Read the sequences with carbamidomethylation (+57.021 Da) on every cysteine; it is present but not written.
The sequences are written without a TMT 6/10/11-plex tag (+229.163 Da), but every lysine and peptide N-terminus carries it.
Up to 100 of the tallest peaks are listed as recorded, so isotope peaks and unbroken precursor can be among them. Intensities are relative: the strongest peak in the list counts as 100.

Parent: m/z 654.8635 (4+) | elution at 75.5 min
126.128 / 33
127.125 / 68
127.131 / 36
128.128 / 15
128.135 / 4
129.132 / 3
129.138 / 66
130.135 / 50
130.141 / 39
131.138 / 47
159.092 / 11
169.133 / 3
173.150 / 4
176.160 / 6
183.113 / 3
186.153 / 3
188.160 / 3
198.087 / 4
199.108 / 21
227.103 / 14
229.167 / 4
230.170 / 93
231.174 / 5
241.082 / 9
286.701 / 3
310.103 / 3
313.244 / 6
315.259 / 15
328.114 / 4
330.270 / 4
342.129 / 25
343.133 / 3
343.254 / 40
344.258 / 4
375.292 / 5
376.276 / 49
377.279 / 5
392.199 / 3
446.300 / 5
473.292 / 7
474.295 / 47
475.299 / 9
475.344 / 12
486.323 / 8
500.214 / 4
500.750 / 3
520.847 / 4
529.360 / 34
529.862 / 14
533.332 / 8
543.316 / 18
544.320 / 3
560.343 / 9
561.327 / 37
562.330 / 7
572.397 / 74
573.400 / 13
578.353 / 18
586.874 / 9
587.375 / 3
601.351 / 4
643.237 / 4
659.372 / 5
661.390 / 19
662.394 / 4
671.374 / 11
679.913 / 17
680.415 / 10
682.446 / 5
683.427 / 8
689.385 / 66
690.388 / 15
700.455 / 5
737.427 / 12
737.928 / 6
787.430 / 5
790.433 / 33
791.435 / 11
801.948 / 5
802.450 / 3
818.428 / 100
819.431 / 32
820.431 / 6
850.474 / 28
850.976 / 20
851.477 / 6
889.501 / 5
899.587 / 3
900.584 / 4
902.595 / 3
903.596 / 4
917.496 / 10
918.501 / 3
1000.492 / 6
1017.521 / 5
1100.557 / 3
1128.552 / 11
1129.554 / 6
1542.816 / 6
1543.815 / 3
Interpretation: LMSQEVPEDWDKQPVK, high
Theoretical neutral mass: 2615.4238 Da
Bonds covered: 15 of 15
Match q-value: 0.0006
Observed mass: 2615.425 Da
Specificity: one end was not made by the enzyme
Order not fixed by the main ion series: none
Assigned peaks: 376.276 = y1; 475.344 = y2; 572.397 = y3; 286.701 = y3++; 700.455 = y4; 529.360 = y5++; 586.874 = y6++; 679.913 = y7++; 737.427 = y8++; 801.948 = y9++; 850.474 = y10++; 343.254 = b1; 474.295 = b2; 561.327 = b3; 689.385 = b4; 818.428 = b5; 917.496 = b6; 682.446 = y4-H2O; 683.427 = y4-NH3; 520.847 = y5-NH3++; 543.316 = b3-H2O; 671.374 = b4-H2O; 315.259 = a1; 446.300 = a2; 533.332 = a3; 661.390 = a4; 790.433 = a5; 889.501 = a6; 199.108 = int(PE-CO); 227.103 = int(PE); 342.129 = int(PED); 473.292 = int(DK); 486.323 = int(KQ); 601.351 = int(DKQ); 643.237 = int(PEDWD); 659.372 = int(WDK); 787.430 = int(WDKQ); 1000.492 = int(PEDWDK); 159.092 = W immonium; 230.170 = intact tag; 126.128 = reporter ion; 127.125 = reporter ion; 127.131 = reporter ion; 128.128 = reporter ion; 128.135 = reporter ion; 129.132 = reporter ion; 129.138 = reporter ion; 130.135 = reporter ion; 130.141 = reporter ion; 131.138 = reporter ion; 231.174 = intact tag 13C; 343.133 = int(PED) 13C; 344.258 = b1 13C; 377.279 = y1 13C; 475.299 = b2 13C; 529.862 = y5++ 13C; 544.320 = b3-H2O 13C; 562.330 = b3 13C; 573.400 = y3 13C; 587.375 = y6++ 13C; 662.394 = a4 13C; 680.415 = y7++ 13C; 690.388 = b4 13C; 737.928 = y8++ 13C; 791.435 = a5 13C; 802.450 = y9++ 13C; 819.431 = b5 13C; 820.431 = b5 13C2; 850.976 = y10++ 13C; 851.477 = y10++ 13C2; 918.501 = b6 13C

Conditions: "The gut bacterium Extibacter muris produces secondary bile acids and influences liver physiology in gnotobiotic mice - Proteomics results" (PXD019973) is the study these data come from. Species sampled: Mus musculus. The sample: material: liver. Cleaved with trypsin. The experiment used Q Exactive HF as its mass spectrometer.